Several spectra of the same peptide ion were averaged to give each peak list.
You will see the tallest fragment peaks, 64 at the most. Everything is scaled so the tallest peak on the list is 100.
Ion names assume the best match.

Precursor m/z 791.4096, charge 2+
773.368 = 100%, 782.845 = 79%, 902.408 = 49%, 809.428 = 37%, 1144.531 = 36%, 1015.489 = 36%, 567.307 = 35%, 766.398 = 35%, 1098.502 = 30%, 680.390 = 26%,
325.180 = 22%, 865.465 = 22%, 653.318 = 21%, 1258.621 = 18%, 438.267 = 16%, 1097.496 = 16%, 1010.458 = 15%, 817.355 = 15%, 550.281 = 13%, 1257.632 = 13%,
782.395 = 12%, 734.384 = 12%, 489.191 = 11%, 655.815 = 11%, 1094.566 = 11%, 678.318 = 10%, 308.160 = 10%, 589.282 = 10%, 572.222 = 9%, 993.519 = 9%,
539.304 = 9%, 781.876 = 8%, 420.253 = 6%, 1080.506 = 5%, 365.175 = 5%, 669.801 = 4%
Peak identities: 308.160: b(3)-NH3 | 325.180: b(3) | 420.253: b(4)-H2O | 438.267: b(4) | 539.304: a(5) | 550.281: b(5)-NH3 | 567.307: b(5) | 589.282: y(5) | 680.390: b(6) | 734.384: y(13)++ | 773.368: y(7) | 782.395: p-H2O++ | 809.428: b(7) | 902.408: y(8) | 993.519: b(9) | 1015.489: y(9) | 1144.531: y(10) | 1257.632: y(11) | 1258.621: y(11) isotope
Suggested sequence: NPLLEIEPSPSTER
Probability correct: 99%
PTMs: none; Monoisotopic mass: 1580.8046 Da; Intensity explained: 60%; Backbone bonds with an ion: 7 of 13

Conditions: Species sampled: Zea mays. Spectra were acquired by CID fragmentation.